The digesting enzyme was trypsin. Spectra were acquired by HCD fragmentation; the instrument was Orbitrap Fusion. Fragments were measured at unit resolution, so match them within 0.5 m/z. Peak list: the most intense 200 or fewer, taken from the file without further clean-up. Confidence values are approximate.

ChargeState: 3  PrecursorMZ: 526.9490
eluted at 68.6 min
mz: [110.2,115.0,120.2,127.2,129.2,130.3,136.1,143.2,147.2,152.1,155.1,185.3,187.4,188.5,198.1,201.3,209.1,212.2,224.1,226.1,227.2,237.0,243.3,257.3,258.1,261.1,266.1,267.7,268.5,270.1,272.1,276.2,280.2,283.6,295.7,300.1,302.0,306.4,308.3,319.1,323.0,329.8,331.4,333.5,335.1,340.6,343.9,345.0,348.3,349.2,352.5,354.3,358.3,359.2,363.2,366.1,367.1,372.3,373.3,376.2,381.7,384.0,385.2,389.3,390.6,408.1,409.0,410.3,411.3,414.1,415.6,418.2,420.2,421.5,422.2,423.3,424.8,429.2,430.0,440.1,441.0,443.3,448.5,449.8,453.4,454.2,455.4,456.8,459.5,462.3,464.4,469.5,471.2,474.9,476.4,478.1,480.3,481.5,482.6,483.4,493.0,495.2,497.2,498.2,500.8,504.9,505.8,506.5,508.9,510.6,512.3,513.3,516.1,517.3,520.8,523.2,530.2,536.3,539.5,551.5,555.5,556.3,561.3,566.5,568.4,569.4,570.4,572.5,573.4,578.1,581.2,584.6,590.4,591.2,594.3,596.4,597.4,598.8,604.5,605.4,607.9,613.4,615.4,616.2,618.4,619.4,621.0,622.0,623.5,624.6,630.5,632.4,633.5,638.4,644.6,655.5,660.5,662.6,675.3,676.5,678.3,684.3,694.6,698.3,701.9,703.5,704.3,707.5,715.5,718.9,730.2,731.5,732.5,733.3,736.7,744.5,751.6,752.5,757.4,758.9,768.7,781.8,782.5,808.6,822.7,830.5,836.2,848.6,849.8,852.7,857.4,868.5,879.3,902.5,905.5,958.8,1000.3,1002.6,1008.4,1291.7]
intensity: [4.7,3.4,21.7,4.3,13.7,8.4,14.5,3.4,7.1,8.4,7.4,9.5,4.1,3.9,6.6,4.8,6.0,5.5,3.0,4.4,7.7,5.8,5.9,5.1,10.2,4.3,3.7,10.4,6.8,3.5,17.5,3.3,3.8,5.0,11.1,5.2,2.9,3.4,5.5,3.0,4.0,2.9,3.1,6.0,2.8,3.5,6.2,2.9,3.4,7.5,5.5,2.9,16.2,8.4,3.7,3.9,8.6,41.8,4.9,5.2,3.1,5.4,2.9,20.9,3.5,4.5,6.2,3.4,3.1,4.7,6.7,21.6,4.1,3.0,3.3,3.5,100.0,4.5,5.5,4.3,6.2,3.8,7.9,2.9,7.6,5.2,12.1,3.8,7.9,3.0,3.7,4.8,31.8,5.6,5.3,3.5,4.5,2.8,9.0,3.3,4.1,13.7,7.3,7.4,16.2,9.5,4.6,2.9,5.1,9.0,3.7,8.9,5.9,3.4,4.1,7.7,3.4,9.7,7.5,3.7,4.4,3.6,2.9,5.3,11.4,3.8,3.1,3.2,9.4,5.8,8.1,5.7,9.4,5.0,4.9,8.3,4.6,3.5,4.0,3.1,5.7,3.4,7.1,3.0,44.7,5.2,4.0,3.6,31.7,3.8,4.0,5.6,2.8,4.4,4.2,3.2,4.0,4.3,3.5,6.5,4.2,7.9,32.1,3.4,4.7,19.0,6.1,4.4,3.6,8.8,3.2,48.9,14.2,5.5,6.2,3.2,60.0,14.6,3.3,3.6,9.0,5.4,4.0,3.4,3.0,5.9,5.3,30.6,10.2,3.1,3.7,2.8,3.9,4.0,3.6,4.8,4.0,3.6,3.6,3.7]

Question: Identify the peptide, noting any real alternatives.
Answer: YAHVFLPGASFLEK
Match confidence: confident
Close rivals: none

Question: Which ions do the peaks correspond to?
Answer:
y2 +EK	276.2
y3 +L	389.3
y4 +F	536.3
y5 +S	623.5
y6 +A	694.6
y7 +G	751.6
y8 +P	848.6
y8++	424.8
b3 +YAH	372.3
b4 +V	471.2
b5 +F	618.4
b6 +L	731.5
y1-H2O	129.2
a5	590.4
a6	703.5
imm. H	110.2
imm. F	120.2
imm. Y	136.1
b3 iso1	373.3
b5 iso1	619.4
y5 iso1	624.6
b6 iso1	732.5
y7 iso1	752.5
y8 iso1	849.8